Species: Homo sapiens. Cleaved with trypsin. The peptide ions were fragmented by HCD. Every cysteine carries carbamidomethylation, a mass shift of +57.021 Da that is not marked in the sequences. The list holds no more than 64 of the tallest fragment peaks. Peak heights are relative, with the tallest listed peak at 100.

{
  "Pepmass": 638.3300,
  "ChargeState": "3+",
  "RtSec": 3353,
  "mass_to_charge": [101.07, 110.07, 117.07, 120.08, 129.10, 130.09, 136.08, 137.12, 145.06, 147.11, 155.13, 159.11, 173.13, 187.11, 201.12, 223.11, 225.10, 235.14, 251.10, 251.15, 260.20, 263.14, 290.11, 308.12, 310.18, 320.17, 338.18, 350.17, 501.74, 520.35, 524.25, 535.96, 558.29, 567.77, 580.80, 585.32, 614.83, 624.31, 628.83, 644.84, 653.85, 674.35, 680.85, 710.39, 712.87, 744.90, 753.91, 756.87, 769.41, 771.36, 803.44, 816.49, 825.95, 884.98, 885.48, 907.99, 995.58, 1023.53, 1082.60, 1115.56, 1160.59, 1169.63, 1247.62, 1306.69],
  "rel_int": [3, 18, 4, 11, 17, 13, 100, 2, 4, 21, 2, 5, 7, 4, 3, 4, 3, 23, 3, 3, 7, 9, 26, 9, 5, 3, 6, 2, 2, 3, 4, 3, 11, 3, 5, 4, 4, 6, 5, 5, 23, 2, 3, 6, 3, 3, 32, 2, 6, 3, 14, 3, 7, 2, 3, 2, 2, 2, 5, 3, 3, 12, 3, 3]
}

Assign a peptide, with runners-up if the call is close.
GSYVSIHSSGFRDFLLK (strong)

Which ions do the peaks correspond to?
mz,ion
147.11,y1
260.20,y2
520.35,y4
995.58,y8
1082.60,y9
1169.63,y10
585.32,y10 2+
1306.69,y11
653.85,y11 2+
710.39,y12 2+
753.91,y13 2+
803.44,y14 2+
535.96,y14 3+
884.98,y15 2+
145.06,b2
308.12,b3
129.10,y1-H2O
130.09,y1-NH3
644.84,y11-H2O 2+
744.90,y13-H2O 2+
290.11,b3-H2O
117.07,a2
159.11,int VS-CO
173.13,int SI-CO
187.11,int VS
201.12,int SI
223.11,int SY-CO
225.10,int HS
235.14,int YV-CO
251.10,int SY
251.15,int IH
263.14,int YV
320.17,int SIH-H2O
338.18,int SIH
350.17,int SYV
110.07,immonium H
120.08,immonium F
136.08,immonium Y
885.48,y15 2+ iso1